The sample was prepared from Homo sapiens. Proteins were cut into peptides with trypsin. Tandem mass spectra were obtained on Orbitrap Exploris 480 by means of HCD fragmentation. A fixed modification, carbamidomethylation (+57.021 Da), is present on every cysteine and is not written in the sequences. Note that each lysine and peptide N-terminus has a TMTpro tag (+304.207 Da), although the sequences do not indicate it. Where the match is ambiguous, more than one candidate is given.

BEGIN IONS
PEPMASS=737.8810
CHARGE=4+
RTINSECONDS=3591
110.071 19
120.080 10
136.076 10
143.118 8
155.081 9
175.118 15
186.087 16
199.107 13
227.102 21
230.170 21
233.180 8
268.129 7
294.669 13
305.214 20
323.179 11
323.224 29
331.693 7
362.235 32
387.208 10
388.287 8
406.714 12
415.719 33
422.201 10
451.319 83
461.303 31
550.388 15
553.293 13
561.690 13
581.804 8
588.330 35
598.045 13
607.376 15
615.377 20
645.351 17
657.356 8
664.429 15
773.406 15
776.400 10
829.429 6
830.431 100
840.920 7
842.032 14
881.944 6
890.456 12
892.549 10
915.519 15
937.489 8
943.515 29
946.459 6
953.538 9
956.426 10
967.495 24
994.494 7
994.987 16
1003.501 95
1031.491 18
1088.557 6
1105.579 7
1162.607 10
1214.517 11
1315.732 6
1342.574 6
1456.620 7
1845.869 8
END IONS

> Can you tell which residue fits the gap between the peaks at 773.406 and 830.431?
Difference 57.025, in line with glycine (G) (residue mass 57.021).

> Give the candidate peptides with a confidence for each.
1. GPEGQGLPEVETREDEEQNVK [confident]

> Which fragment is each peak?
internal GQ (186.087), internal PE-CO (199.107), internal PE (227.102), whole tag (305.214), b1 (362.235), y1 (451.319), y2 (550.388), b3 (588.330), b4 (645.351), y3 (664.429), b5 (773.406), y10^2 (776.400), b6 (830.431), y11^2 (840.920), y12-NH3^2 (881.944), y12^2 (890.456), a7 (915.519), b7 (943.515), y13-NH3^2 (946.459), y14-H2O^2 (994.494), y14-NH3^2 (994.987), y14^2 (1003.501), y16^2 (1088.557)

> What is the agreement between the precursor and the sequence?
Expected m/z 737.8828; deviation -2.4 ppm.

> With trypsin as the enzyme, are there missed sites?
1 (after R13).

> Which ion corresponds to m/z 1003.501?
m/z 1003.501, ion y14^2, the last 14 residues (PEVETREDEEQNVK), charge 2+.